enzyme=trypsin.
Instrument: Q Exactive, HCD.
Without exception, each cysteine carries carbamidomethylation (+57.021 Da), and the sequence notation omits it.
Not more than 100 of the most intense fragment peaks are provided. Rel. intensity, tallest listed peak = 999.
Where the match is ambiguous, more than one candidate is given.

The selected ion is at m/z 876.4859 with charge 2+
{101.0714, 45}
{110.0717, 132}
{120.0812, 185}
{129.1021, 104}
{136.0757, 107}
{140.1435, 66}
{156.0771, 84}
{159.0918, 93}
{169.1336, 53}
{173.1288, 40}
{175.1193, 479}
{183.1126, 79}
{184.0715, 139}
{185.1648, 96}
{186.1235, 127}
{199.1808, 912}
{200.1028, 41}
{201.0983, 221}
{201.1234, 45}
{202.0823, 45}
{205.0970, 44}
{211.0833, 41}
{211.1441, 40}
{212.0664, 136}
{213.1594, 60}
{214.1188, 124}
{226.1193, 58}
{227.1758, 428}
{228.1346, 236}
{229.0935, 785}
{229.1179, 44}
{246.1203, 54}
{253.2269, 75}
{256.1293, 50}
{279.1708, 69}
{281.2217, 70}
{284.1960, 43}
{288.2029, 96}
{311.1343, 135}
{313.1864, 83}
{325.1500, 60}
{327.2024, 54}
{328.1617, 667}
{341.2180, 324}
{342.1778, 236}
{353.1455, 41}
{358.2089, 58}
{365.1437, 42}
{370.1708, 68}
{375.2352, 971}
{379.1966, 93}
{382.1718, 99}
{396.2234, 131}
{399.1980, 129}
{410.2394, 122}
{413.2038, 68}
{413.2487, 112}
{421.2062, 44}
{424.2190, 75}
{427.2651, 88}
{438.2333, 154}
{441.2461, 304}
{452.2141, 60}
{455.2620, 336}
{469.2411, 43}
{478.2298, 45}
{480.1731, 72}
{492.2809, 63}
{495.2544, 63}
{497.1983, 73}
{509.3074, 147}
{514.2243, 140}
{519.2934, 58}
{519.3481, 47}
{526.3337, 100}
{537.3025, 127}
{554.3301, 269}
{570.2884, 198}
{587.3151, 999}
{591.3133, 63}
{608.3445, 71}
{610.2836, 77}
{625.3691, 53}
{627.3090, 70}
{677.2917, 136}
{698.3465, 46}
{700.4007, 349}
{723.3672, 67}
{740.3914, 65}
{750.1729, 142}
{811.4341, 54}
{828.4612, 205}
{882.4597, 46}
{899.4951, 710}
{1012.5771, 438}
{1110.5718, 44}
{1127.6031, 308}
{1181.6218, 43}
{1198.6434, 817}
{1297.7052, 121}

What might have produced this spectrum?
* IINNVADIAQLPDSLR [0.99]

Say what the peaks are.
175.1193 is y1; 288.2029 is y2; 375.2352 is y3; 587.3151 is y5; 700.4007 is y6; 828.4612 is y7; 899.4951 is y8; 1012.5771 is y9; 1127.6031 is y10; 1198.6434 is y11; 1297.7052 is y12; 227.1758 is b2; 341.2180 is b3; 455.2620 is b4; 554.3301 is b5; 625.3691 is b6; 740.3914 is b7; 358.2089 is y3-NH3; 570.2884 is y5-NH3; 811.4341 is y7-NH3; 441.2461 is y8-H2O 2+; 1110.5718 is y10-NH3; 1181.6218 is y11-NH3; 591.3133 is y11-NH3 2+; 438.2333 is b4-NH3; 537.3025 is b5-NH3; 608.3445 is b6-NH3; 723.3672 is b7-NH3; 199.1808 is a2; 427.2651 is a4; 526.3337 is a5; 173.1288 is int. SL-CO; 183.1126 is int. SL-H2O; 186.1235 is int. NV-CO; 200.1028 is int. AQ; 201.0983 is int. NN-CO; 201.1234 is int. SL; 211.1441 is int. LP; 214.1188 is int. NV; 228.1346 is int. IN; 229.0935 is int. NN; 229.1179 is int. DI; 313.1864 is int. IAQ; 328.1617 is int. NNV; 342.1778 is int. INN; 399.1980 is int. NNVA; 410.2394 is int. AQLP; 413.2038 is int. LPDS; 101.0714 is Q immonium

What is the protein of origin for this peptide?
TNase-like domain-containing protein (BOX15_Mlig010255g1, A0A267EPY9), residues 820 to 835 (shared; other genes: 8).

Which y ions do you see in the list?
y1, y2, y3, y5, y6, y7, y8, y9, y10, y11 and y12.